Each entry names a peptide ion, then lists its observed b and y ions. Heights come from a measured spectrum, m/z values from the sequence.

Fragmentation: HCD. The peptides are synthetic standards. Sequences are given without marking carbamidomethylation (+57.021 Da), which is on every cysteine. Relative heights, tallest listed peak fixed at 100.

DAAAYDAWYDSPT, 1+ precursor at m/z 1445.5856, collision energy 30
187.071	21	b2
217.118	51	y2
258.108	76	b3
304.150	18	y3
329.146	100	b4
492.209	57	b5
582.241	6	y5
607.236	56	b6
678.273	87	b7
768.320	14	y6
864.352	40	b8
1027.416	24	b9
1229.475	5	b11

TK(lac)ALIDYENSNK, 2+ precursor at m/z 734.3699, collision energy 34
147.113	38	y1
261.156	12	y2
302.171	49	b2
348.188	13	y3
373.208	100	b3
435.185	9	y7++
462.231	14	y4
486.292	10	b4
591.273	19	y5
754.337	21	y6
869.364	30	y7
982.448	35	y8
1095.532	14	y9
1166.569	44	y10

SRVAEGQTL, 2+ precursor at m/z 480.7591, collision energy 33
132.102	28	y1
233.150	44	y2
244.140	6	b2
300.659	3	b6++
343.209	5	b3
364.688	2	b7++
414.246	20	b4
415.212	3	b8++
543.289	54	b5
600.310	44	b6
728.369	100	b7
829.416	18	b8

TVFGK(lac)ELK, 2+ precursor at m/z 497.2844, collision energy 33
147.113	35	y1
201.123	4	b2
260.197	4	y2
323.692	2	y5++
348.192	4	b3
389.239	2	y3
405.213	2	b4
646.377	10	y5
793.445	100	y6

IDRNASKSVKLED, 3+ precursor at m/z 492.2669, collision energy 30
134.045	35	y1
263.087	12	y2
285.653	6	b5++
385.219	12	b3
393.217	24	b7++
436.733	29	b8++
453.251	12	y8++
486.267	100	b9++
499.262	12	b4
504.266	35	y4
550.315	47	b10++
570.299	29	b5
603.335	24	y5
606.857	47	b11++
623.841	6	y11++
657.331	88	b6
671.378	35	b12++
681.355	35	y12++
690.367	76	y6
785.426	18	b7
818.462	12	y7

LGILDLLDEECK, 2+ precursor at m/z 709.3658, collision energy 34
147.113	14	y1
171.113	27	b2
284.197	57	b3
307.143	64	y2
397.281	6	b4
436.186	18	y3
512.308	14	b5
565.229	29	y4
680.256	44	y5
793.340	62	y6
906.424	48	y7
1021.451	100	y8
1134.535	72	y9
1247.619	7	y10
1304.640	17	y11

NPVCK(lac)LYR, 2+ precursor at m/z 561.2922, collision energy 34
175.119	62	y1
212.103	100	b2
311.171	54	b3
338.182	6	y2

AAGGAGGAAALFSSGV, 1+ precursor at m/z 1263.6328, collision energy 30
175.108	3	y2
200.103	3	b3
257.124	17	b4
262.140	4	y3
328.162	35	b5
349.172	10	y4
385.183	11	b6
442.204	38	b7
496.240	18	y5
513.242	79	b8
584.279	100	b9
609.324	10	y6
655.316	88	b10
680.361	4	y7
768.400	45	b11
915.468	19	b12
1002.500	7	b13

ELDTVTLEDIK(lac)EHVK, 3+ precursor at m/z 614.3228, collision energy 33
147.113	24	y1
243.134	20	b2
246.181	9	y2
356.703	7	y5++
358.161	7	b3
383.240	21	y3
413.245	9	y6++
459.209	11	b4
470.759	7	y7++
512.283	33	y4
535.280	6	y8++
591.822	17	y9++
642.346	48	y10++
691.880	12	y11++
712.399	50	y5
742.404	5	y12++
799.917	5	y13++
825.483	29	y6
940.510	69	y7
1069.552	100	y8
1182.636	30	y9
1283.684	34	y10

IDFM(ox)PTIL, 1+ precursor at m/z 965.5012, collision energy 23
245.186	2	y2
376.187	12	b3
443.286	100	y4
523.222	62	b4
590.322	10	y5
620.275	4	b5
721.323	25	b6
737.390	7	y6
834.407	88	b7

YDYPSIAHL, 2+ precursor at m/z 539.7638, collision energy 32
132.102	3	y1
269.161	56	y2
279.098	69	b2
319.187	33	y6++
340.198	25	y3
400.719	11	y7++
442.161	3	b3
453.282	8	y4
540.314	27	y5
637.367	100	y6
800.430	31	y7
915.457	17	y8